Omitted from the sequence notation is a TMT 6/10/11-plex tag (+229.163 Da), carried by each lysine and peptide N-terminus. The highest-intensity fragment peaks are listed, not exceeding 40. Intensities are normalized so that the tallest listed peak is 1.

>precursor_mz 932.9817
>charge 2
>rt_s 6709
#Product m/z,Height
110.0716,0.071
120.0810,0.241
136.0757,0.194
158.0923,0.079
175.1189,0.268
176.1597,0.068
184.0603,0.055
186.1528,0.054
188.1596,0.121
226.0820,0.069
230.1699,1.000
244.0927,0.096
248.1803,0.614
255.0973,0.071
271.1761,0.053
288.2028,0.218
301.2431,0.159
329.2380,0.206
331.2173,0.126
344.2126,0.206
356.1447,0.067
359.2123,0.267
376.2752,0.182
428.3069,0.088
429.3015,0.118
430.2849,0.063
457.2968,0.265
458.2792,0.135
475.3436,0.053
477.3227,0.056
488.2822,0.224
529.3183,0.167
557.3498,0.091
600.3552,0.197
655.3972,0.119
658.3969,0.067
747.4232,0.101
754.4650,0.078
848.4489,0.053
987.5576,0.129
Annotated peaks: 158.0923 (y(1)-NH3+); 175.1189 (y(1)+); 230.1699 (whole tag); 271.1761 (y(2)-NH3+); 288.2028 (y(2)+); 301.2431 (a(1)+); 329.2380 (b(1)+); 428.3069 (b(2)+); 488.2822 (y(4)+); 557.3498 (b(3)+); 658.3969 (b(4)+)
Peptide candidates:
1. VVETMQTMLDAEIR (99%)
Modifications: only the fixed ones; Molecular formula: C76[13C]4H138N19[15N]O26S2; Error: -8.0 ppm; Intensity explained: 38%; Residues the ladder does not order: M5-D10, A11-E12

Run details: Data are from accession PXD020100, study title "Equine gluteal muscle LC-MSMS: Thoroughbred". Sample organism: Equus caballus. The sample: strain: Thoroughbred; material: gluteus medius muscle; mixed groups: 5 RER-susceptible and 5 control horses in one TMT11 multiplex. Proteins were subjected to digestion with trypsin. Mass spectrometer used: Q Exactive HF.